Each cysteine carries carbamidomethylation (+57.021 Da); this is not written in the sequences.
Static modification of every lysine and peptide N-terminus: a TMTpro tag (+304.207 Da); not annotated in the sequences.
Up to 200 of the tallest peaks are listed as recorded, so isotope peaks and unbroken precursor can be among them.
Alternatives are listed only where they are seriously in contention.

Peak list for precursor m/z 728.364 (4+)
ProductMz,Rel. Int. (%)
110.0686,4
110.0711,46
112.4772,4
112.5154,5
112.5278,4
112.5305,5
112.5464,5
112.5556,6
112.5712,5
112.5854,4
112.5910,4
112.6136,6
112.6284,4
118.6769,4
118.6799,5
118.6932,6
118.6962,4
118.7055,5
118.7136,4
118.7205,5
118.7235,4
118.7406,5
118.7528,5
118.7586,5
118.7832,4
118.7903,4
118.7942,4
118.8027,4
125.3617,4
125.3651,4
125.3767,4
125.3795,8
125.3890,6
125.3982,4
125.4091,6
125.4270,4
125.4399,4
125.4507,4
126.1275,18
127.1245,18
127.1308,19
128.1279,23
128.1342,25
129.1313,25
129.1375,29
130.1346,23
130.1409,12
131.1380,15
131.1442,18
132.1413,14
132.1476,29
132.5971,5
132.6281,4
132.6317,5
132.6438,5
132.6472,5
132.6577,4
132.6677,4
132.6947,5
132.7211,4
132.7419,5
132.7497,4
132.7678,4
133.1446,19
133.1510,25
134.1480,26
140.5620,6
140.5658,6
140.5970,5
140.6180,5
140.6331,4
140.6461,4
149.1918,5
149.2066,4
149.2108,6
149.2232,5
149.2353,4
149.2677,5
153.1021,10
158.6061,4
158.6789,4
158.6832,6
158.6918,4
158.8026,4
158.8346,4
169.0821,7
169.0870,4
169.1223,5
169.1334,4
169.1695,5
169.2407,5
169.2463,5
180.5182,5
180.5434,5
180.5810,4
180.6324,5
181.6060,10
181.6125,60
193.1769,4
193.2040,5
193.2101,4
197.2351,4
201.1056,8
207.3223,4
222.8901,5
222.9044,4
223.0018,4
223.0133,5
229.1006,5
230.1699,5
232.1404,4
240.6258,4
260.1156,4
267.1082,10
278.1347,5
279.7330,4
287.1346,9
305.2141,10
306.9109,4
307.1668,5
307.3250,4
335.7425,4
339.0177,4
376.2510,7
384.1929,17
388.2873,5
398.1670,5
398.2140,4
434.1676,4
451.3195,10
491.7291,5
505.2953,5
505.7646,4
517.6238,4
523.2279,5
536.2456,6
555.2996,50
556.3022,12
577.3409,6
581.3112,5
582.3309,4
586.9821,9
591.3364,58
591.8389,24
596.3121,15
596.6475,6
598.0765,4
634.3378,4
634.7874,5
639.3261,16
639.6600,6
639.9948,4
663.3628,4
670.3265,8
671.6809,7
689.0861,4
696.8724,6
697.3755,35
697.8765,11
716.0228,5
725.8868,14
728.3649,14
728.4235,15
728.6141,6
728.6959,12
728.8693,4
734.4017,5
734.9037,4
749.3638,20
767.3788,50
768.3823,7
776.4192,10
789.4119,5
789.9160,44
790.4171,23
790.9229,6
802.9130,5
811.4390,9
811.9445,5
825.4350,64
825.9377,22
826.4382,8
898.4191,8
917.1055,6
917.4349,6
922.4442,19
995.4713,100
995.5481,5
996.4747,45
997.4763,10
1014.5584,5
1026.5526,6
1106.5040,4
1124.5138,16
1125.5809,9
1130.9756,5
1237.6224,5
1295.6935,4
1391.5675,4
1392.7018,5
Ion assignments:
m/z 232.14: y2+
m/z 555.30: y5+
m/z 670.33: y6+
m/z 767.38: y7+
m/z 384.19: y7++
m/z 898.42: y8+
m/z 995.47: y9+
m/z 1124.51: y10+
m/z 376.25: b1+
m/z 505.30: b2+
m/z 634.34: b3+
m/z 749.36: b4+
m/z 591.34: b5++
m/z 697.38: b7++
m/z 725.89: b8++
m/z 789.92: b9++
m/z 825.44: b10++
m/z 596.31: b11+++
m/z 639.33: b12+++
m/z 671.68: b13+++
m/z 1106.50: y10-H2O+
m/z 582.33: b5-H2O++
m/z 728.36: parent++++
m/z 201.11: int PM-CO
m/z 229.10: int PM
m/z 267.11: int HE
m/z 398.17: int PDGQ
m/z 536.25: int PDSHV
m/z 110.07: imm(H)
m/z 305.21: cleaved tag
m/z 126.13: tag reporter
m/z 127.12: tag reporter
m/z 127.13: tag reporter
m/z 128.13: tag reporter
m/z 128.13: tag reporter
m/z 129.13: tag reporter
m/z 129.14: tag reporter
m/z 130.13: tag reporter
m/z 130.14: tag reporter
m/z 131.14: tag reporter
m/z 131.14: tag reporter
m/z 132.14: tag reporter
m/z 132.15: tag reporter
m/z 133.14: tag reporter
m/z 133.15: tag reporter
m/z 134.15: tag reporter
m/z 556.30: y5+ isotope
m/z 591.84: b5++ isotope
m/z 596.65: b11+++ isotope
m/z 639.66: b12+++ isotope
m/z 639.99: b12+++ 2nd isotope
m/z 697.88: b7++ isotope
m/z 728.61: parent++++ isotope
m/z 728.87: parent++++ 2nd isotope
m/z 768.38: y7+ isotope
m/z 790.42: b9++ isotope
m/z 790.92: b9++ 2nd isotope
m/z 825.94: b10++ isotope
m/z 826.44: b10++ 2nd isotope
m/z 996.47: y9+ isotope
m/z 997.48: y9+ 2nd isotope
Rank 1: AEEDKPDGQAHEPMPDSHVGR, probability 99%
Modifications: only the fixed ones; Matched intensity: 61%; Backbone bonds with an ion: 16 of 20; From protein: Rho guanine nucleotide exchange factor 10-like protein (ARHGEF10L, Q9HCE6); Taxon: Homo sapiens; Neutral mass: 2909.427 Da

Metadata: Species: Homo sapiens. Sample details: material: Merkel cell carcinoma cells. Enzymatic digestion was performed using trypsin. Tandem mass spectra were obtained on Orbitrap Eclipse by means of HCD fragmentation.